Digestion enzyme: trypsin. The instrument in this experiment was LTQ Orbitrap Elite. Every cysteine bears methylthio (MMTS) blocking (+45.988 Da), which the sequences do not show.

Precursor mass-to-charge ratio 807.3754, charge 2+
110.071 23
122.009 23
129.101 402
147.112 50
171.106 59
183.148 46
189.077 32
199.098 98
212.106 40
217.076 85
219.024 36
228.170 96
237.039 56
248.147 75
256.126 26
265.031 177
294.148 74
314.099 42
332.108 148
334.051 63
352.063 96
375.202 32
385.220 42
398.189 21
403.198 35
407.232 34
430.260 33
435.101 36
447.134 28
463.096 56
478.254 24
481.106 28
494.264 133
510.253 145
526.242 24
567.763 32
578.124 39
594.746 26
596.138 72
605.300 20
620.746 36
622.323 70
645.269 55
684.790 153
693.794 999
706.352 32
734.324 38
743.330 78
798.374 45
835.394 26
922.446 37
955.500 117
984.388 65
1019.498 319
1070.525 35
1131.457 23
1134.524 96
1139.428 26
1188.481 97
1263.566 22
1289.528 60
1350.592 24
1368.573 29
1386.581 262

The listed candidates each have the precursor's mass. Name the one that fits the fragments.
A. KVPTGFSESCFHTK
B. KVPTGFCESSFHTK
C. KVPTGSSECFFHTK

Best fit: B
Matching the b and y ions to the spectrum gives 13 for A, 15 for B and 12 for C.

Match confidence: secure, 99%
Matched peaks: 110.071 is immonium H, 129.101 is y1-H2O, 147.112 is y1, 228.170 is b2, 385.220 is y3, 403.198 is internal PTGF, 594.746 is y10++, 645.269 is y11++, 684.790 is y12-H2O++, 693.794 is y12++, 706.352 is y6, 734.324 is b13++, 743.330 is y13++, 798.374 is prec-H2O++, 835.394 is y7, 984.388 is y8, 1131.457 is y9, 1188.481 is y10, 1289.528 is y11, 1368.573 is y12-H2O, 1386.581 is y12